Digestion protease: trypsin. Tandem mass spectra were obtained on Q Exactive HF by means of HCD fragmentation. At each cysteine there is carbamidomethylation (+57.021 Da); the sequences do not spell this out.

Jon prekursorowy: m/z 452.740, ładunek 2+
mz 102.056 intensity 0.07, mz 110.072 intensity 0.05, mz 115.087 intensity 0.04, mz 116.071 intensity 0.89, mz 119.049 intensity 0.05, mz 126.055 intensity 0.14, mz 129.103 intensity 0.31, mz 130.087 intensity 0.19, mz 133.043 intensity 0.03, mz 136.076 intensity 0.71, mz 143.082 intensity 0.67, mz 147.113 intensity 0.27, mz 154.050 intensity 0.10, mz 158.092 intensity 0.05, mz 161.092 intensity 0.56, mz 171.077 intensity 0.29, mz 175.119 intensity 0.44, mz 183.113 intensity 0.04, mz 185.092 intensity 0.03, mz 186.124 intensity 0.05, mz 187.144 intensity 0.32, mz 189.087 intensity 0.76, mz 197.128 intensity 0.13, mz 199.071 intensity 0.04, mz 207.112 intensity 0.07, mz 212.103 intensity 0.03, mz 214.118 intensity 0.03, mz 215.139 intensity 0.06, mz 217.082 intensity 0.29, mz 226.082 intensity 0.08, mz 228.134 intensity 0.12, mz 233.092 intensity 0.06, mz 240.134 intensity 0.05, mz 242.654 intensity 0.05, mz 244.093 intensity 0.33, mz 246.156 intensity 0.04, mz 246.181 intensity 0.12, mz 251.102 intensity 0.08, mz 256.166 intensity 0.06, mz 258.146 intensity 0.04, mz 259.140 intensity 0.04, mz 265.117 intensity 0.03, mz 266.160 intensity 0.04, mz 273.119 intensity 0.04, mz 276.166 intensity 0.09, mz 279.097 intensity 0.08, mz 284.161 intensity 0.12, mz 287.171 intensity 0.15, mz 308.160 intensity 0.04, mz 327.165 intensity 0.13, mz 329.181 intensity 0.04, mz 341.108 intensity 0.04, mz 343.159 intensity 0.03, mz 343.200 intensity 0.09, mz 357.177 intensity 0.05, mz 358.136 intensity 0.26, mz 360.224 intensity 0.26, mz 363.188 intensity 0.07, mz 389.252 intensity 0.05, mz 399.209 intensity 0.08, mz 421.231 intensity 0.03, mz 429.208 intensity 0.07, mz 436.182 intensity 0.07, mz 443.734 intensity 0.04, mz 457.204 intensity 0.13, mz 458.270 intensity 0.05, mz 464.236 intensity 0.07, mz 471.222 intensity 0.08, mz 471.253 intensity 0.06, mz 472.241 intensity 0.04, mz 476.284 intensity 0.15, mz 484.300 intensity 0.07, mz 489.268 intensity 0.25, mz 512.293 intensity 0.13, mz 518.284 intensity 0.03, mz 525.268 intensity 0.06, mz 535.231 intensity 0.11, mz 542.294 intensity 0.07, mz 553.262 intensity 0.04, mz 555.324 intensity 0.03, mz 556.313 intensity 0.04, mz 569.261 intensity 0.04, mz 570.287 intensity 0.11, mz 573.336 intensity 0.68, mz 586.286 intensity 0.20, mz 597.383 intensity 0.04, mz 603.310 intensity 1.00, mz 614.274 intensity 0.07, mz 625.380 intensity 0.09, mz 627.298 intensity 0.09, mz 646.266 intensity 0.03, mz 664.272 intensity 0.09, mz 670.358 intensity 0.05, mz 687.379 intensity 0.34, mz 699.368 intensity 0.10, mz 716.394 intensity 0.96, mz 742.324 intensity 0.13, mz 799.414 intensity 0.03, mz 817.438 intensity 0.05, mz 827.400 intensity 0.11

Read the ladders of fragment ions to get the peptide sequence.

Neutral mass 903.465 Da (precursor m/z 452.740, 2+).

y series, C-terminal residue first, counted from water plus a proton (19.018):
y1 147.113: +128.095 = K
y2 246.181: +99.068 = V
y3 360.224: +114.043 = N
y4 489.268: +129.044 = E
y5 603.310: +114.042 = N
y6 716.394: +113.084 = L/I
y7 817.438: +101.044 = T
Subtract the last y ion from the whole peptide (MH+): 87.03 = S

Matched to STLNENVK, 903.466 Da calc. The mass differences alone cannot distinguish L from I.

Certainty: confident
Matched peaks: 102.056 (imm E), 129.103 (y1-18), 130.087 (y1-17), 147.113 (y1), 161.092 (a2), 171.077 (b2-18), 189.087 (b2), 246.181 (y2), 284.161 (b3-18), 329.181 (internal-TLN), 343.159 (internal-ENV), 343.200 (y3-17), 357.177 (internal-LNE), 358.136 (internal-NEN), 360.224 (y3), 443.734 (p-18^2), 457.204 (internal-NENV), 471.222 (internal-LNEN), 471.253 (y4-18), 472.241 (y4-17), 489.268 (y4), 586.286 (y5-17), 603.310 (y5), 699.368 (y6-17), 716.394 (y6), 817.438 (y7)